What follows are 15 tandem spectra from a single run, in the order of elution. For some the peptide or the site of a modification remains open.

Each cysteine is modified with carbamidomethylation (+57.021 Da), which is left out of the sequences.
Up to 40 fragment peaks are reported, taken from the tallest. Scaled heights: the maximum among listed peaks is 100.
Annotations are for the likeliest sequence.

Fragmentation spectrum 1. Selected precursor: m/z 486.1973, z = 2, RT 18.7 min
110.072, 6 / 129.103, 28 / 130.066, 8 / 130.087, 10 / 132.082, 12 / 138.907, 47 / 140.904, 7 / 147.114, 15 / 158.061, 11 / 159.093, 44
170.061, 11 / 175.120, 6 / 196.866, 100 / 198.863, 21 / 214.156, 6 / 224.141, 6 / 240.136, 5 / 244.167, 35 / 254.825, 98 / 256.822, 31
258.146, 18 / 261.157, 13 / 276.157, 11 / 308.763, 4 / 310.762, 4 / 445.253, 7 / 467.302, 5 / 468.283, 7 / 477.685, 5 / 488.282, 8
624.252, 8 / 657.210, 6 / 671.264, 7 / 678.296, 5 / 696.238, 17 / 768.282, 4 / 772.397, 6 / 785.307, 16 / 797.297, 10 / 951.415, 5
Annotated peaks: 147.114 (y1) | 276.157 (y2) | 671.264 (y6) | 785.307 (y7) | 696.238 (b6) | 129.103 (y1-H2O) | 130.087 (y1-NH3) | 258.146 (y2-H2O) | 768.282 (y7-NH3) | 477.685 (precursor-NH3++) | 159.093 (immonium W)
Proposed peptide: WNNGSDEK + a sodium ion in place of a proton (+21.982 Da) (site open) (probable, 90%)

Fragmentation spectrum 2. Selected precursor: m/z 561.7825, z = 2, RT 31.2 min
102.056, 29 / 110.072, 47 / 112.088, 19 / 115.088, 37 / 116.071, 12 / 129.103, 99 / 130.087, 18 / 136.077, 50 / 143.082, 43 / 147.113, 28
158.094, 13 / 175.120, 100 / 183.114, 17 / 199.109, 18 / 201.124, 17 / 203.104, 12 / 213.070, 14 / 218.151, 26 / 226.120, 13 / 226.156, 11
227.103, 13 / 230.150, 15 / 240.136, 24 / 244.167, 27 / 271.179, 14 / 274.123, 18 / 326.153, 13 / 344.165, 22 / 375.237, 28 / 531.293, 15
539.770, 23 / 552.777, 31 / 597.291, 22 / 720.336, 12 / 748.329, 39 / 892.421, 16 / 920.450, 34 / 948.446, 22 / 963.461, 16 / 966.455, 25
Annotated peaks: no assignments
Proposed peptide: unassigned

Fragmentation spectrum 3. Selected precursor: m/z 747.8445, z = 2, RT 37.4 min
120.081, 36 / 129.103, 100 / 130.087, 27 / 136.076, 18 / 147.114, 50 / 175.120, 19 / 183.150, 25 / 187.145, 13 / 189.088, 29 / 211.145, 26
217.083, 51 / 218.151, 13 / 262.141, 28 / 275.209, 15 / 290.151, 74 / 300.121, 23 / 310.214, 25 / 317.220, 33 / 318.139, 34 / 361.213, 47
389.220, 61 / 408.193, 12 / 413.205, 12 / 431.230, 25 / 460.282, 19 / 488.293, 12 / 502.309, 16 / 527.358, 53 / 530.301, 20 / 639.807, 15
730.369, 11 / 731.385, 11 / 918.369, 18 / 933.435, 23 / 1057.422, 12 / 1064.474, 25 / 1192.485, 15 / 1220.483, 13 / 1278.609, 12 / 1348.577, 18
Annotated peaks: 147.114 (y1) | 275.209 (y2) | 933.435 (y7) | 1064.474 (y8) | 1278.609 (y10) | 639.807 (y10++) | 217.083 (b2) | 1057.422 (b9) | 1220.483 (b10) | 1348.577 (b11) | 129.103 (y1-H2O) | 130.087 (y1-NH3) | 300.121 (b3-H2O) | 413.205 (b4-H2O) | 189.088 (a2) | 1192.485 (a10) | 136.076 (immonium Y)
Proposed peptide: SETLMSEEQYKK with a sodium ion in place of a proton (+21.982 Da) (unlocalised) (probable, 90%)

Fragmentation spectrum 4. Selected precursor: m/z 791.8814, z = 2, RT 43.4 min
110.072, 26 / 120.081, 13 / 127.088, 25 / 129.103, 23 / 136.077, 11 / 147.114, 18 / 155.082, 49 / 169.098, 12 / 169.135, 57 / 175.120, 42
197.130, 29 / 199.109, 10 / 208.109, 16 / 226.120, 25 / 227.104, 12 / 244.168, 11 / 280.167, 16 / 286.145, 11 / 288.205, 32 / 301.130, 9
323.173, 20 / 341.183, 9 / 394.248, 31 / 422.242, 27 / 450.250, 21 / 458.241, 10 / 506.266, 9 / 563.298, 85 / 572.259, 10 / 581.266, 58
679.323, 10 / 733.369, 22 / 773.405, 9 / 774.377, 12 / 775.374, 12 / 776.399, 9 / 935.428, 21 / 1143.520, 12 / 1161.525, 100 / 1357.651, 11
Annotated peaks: 147.114 (y1) | 458.241 (y4) | 733.369 (y7) | 935.428 (y9) | 1161.525 (y11) | 581.266 (y11++) | 1357.651 (y13) | 679.323 (y13++) | 155.082 (b2) | 226.120 (b3) | 323.173 (b4) | 422.242 (b5) | 129.103 (y1-H2O) | 1143.520 (y11-H2O) | 572.259 (y11-H2O++) | 208.109 (b3-H2O) | 127.088 (a2) | 394.248 (a5) | 169.098 (internal-PA) | 169.135 (internal-PV-CO) | 197.130 (internal-PV) | 199.109 (internal-PE-CO) | 227.104 (internal-PE) | 110.072 (immonium H) | 120.081 (immonium F)
Proposed peptide: GPAPVPESN[+0.9840]GAFSSHK (probable, 95%)
PTMs: deamidation on N9; Order taken from the database: G1-P2, P6-E7, S8-N9, G10-F12, S13-H15

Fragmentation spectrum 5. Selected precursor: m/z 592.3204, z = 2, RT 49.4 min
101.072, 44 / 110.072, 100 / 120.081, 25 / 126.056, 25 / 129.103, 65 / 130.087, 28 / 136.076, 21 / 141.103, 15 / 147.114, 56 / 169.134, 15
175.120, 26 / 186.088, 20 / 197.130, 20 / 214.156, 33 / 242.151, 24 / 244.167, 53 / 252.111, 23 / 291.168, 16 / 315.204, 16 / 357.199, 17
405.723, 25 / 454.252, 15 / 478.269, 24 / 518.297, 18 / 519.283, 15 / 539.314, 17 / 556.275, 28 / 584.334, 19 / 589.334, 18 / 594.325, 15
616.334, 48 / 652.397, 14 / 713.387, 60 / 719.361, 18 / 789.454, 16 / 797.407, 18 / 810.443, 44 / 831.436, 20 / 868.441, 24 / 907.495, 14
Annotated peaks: 147.114 (y1) | 244.167 (y2) | 315.204 (y3) | 252.111 (b2) | 868.441 (b7) | 129.103 (y1-H2O) | 130.087 (y1-NH3) | 101.072 (immonium Q) | 110.072 (immonium H) | 120.081 (immonium F)
Proposed peptide: HNLEQFVAPK picked at isotope +1 (possible, 60%)

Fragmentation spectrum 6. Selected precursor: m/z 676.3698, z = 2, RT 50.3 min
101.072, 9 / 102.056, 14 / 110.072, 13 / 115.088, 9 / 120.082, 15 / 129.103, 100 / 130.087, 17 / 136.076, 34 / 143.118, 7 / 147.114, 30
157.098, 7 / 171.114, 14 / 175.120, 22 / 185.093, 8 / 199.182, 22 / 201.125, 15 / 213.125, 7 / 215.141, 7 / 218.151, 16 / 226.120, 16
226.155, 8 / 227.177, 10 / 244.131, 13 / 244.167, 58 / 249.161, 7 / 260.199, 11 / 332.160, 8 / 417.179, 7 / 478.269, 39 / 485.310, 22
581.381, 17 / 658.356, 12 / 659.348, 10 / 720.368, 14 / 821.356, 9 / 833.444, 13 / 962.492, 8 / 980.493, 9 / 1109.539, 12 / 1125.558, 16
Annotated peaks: 147.114 (y1) | 260.199 (y2) | 485.310 (y4) | 980.493 (y8) | 1109.539 (y9) | 129.103 (y1-H2O) | 130.087 (y1-NH3) | 101.072 (immonium Q) | 102.056 (immonium E) | 136.076 (immonium Y)
Proposed peptide: KLEMYSNPQLK picked at isotope +1 (probable, 90%)
PTMs: none; Order taken from the database: K1-L2, M4-N7, P8-Q9

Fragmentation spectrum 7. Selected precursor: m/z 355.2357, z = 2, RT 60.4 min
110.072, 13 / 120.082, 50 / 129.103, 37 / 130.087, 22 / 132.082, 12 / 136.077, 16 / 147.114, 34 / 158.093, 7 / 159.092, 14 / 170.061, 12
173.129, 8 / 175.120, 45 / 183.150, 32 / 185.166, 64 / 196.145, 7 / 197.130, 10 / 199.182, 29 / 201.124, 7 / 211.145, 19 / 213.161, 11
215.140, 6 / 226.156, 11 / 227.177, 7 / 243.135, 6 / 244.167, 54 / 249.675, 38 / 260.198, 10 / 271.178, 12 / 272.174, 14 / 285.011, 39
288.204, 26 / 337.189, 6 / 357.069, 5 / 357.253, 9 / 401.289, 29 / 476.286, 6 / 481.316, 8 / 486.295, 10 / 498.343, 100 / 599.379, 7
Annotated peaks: 147.114 (y1) | 260.198 (y2) | 337.189 (b4) | 129.103 (y1-H2O) | 130.087 (y1-NH3)
Proposed peptide: APAPLLK (possible, 40%)

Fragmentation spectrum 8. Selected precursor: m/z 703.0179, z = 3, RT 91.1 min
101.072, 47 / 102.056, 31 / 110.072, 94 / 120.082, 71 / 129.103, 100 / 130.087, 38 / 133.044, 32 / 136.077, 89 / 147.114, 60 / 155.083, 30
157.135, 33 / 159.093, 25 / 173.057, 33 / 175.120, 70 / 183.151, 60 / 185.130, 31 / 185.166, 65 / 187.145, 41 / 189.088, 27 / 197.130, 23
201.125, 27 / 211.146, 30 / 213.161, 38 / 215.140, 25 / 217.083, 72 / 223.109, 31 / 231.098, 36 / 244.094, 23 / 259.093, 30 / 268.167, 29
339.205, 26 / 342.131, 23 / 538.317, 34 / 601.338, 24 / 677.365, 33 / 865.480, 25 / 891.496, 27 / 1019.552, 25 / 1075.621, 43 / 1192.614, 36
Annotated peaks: 147.114 (y1) | 1019.552 (y9) | 259.093 (b2) | 129.103 (y1-H2O) | 130.087 (y1-NH3) | 342.131 (b3-H2O) | 102.056 (a1) | 231.098 (a2) | 101.072 (immonium Q)
Proposed peptide: EETLEELQDNKLTVMADK picked at isotope +1 (possible, 60%)

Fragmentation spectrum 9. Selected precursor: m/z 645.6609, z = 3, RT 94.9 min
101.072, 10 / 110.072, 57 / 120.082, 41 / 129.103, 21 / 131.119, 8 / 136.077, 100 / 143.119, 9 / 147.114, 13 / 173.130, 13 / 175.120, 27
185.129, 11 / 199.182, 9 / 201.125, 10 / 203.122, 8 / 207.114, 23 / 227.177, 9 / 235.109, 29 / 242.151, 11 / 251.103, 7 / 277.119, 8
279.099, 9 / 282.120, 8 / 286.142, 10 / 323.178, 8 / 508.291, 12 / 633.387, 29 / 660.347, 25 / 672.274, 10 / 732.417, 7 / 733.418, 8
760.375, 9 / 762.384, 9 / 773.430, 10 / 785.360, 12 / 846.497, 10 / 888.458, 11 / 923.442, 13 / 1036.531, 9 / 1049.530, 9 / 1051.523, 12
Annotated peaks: 175.120 (y1) | 508.291 (y4) | 323.178 (y5++) | 760.375 (y6) | 923.442 (y7) | 1036.531 (y8) | 282.120 (b3) | 672.274 (b6) | 785.360 (b7) | 199.182 (internal-II-CO) | 227.177 (internal-II) | 251.103 (internal-YD-CO) | 277.119 (internal-FE) | 279.099 (internal-YD) | 110.072 (immonium H) | 120.082 (immonium F) | 136.077 (immonium Y)
Proposed peptide: SGHNFEIILYDHGLYR picked at isotope +1 (confident, 99%)
PTMs: none; Order taken from the database: S1-H3, N4-E6, G13-Y15

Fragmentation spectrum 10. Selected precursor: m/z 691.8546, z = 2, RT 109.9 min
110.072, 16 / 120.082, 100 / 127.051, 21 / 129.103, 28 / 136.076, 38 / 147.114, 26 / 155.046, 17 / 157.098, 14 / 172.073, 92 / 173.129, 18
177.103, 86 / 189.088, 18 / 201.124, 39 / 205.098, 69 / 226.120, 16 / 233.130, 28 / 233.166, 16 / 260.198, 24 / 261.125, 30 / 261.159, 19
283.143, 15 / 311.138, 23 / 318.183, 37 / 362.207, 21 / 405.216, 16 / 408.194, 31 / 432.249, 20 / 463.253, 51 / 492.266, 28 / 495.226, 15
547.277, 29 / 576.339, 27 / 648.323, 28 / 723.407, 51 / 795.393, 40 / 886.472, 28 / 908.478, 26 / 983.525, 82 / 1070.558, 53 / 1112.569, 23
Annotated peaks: 147.114 (y1) | 260.198 (y2) | 432.249 (y4) | 547.277 (y5) | 648.323 (y6) | 795.393 (y7) | 908.478 (y8) | 1112.569 (y10) | 172.073 (b2) | 129.103 (y1-H2O) | 155.046 (b2-NH3) | 311.138 (b4-NH3) | 318.183 (internal-GFI) | 362.207 (internal-IFT) | 120.082 (immonium F)
Proposed peptide: GNVGFIFTN[+0.9840]GDLK (confident, 99%)
PTMs: deamidation on N9; Order taken from the database: G1-N2, G4-F5, G10-D11

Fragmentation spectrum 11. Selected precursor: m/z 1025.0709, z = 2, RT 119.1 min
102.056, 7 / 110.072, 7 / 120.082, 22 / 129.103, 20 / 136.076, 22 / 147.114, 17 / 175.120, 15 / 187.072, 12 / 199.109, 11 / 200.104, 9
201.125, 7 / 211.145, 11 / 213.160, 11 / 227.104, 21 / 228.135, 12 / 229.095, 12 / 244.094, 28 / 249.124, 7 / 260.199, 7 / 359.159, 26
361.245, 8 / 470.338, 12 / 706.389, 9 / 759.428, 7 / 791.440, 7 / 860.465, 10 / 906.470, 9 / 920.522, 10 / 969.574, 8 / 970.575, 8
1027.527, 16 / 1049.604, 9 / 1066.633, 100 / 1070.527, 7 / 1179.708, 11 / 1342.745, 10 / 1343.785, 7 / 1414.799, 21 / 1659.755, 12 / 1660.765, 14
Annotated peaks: 147.114 (y1) | 260.199 (y2) | 361.245 (y3) | 759.428 (y7) | 969.574 (y9) | 1066.633 (y10) | 1179.708 (y11) | 213.160 (b2) | 129.103 (y1-H2O) | 1049.604 (y10-NH3) | 136.076 (immonium Y) | 970.575 (y9 isotope)
Proposed peptide: VLNNTYYLPPIGNNITIK picked at isotope +2 (likely, 80%); alternatively VLNN[+0.9840]TYYLPPIGNNITIK picked at isotope +1 (unlikely, 5%)
Deamidation and a 13C precursor both add about 1 Da.

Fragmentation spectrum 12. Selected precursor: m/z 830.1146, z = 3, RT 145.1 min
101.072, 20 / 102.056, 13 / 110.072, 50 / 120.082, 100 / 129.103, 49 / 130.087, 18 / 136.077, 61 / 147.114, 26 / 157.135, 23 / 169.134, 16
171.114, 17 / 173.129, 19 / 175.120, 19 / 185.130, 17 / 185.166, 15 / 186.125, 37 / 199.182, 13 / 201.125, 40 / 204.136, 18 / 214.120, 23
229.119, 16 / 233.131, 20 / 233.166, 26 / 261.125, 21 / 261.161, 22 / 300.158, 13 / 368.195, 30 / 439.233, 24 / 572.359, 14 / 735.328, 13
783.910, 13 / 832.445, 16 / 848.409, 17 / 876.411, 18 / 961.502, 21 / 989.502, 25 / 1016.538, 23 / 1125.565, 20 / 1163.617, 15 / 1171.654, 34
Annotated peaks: 147.114 (y1) | 439.233 (b7++) | 783.910 (b13++) | 129.103 (y1-H2O) | 130.087 (y1-NH3) | 102.056 (immonium E) | 120.082 (immonium F)
Proposed peptide: TTNEKFRPFRSTTTFNWLIK picked at isotope +1 (unlikely, 35%)

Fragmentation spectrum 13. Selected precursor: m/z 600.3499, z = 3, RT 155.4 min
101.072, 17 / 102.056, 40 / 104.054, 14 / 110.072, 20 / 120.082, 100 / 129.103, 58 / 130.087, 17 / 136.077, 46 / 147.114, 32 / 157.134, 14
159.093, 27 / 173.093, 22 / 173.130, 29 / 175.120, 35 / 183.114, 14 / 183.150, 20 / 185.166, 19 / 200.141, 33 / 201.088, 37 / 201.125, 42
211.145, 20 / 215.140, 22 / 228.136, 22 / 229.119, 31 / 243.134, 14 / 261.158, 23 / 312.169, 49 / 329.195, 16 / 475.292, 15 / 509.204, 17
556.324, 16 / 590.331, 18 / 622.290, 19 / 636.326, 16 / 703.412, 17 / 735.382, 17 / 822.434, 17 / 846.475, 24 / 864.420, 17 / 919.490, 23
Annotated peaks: 175.120 (y1) | 636.326 (y4) | 735.382 (y5) | 822.434 (y6) | 919.490 (y7) | 228.136 (b2) | 200.141 (a2) | 101.072 (immonium Q) | 120.082 (immonium F) | 159.093 (immonium W)
Proposed peptide: NLIQPLLSPSVWQFR picked at isotope +1 (possible, 50%)

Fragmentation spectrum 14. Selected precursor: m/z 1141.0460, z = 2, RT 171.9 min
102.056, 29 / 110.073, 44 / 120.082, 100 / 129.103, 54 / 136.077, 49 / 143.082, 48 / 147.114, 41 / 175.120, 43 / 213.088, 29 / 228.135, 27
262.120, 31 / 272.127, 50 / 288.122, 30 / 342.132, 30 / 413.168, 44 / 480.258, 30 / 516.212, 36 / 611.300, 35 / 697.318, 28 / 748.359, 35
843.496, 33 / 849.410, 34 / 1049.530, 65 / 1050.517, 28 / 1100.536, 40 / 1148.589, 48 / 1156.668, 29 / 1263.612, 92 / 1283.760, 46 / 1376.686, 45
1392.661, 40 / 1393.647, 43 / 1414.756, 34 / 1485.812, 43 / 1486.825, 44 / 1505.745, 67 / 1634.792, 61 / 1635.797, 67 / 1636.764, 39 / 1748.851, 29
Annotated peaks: 175.120 (y1) | 480.258 (y4) | 611.300 (y5) | 748.359 (y6) | 849.410 (y7) | 1049.530 (y9) | 1148.589 (y10) | 1263.612 (y11) | 1392.661 (y12) | 1505.745 (y13) | 1634.792 (y14) | 143.082 (b2) | 272.127 (b3) | 516.212 (b5-H2O) | 102.056 (immonium E) | 110.073 (immonium H) | 120.082 (immonium F) | 1635.797 (y14 isotope)
Proposed peptide: AAEFN[+0.9840]IELEDVSITHMTFGR (possible, 40%)

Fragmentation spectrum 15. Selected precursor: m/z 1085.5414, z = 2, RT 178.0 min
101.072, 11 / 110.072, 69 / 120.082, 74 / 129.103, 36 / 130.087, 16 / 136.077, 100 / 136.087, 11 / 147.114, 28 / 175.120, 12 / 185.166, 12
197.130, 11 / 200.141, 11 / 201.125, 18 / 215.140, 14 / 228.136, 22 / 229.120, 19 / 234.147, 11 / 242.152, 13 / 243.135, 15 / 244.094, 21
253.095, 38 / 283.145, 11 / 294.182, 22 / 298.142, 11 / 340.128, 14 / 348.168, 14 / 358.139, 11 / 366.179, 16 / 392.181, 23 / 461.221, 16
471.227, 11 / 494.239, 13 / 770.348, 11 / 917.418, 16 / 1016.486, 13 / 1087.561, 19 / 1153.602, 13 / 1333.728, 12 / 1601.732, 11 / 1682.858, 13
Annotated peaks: 147.114 (y1) | 294.182 (y2) | 1153.602 (y10) | 253.095 (b2) | 366.179 (b3) | 494.239 (b4) | 770.348 (b6) | 917.418 (b7) | 1016.486 (b8) | 129.103 (y1-H2O) | 130.087 (y1-NH3) | 348.168 (b3-H2O) | 200.141 (internal-NL-CO) | 201.125 (internal-DL-CO) | 215.140 (internal-EL-CO) | 228.136 (internal-NL) | 229.120 (internal-DL) | 242.152 (internal-LQ) | 243.135 (internal-EL) | 244.094 (internal-DAG) | 101.072 (immonium Q) | 110.072 (immonium H) | 120.082 (immonium F)
Proposed peptide: HDLQFEFVNLDAGFELFK picked at isotope +1 (probable, 90%)
PTMs: none; Order taken from the database: H1-D2, F5-E6, N9-L16

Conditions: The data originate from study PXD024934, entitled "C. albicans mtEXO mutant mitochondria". The material is from Candida albicans. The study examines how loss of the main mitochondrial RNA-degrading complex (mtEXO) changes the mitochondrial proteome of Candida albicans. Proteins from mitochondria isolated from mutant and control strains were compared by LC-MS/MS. The sample: material: isolated mitochondria; extract: FASP trypsin digest. Digestion protease: trypsin. Instrument and fragmentation method: LTQ Orbitrap Elite, HCD.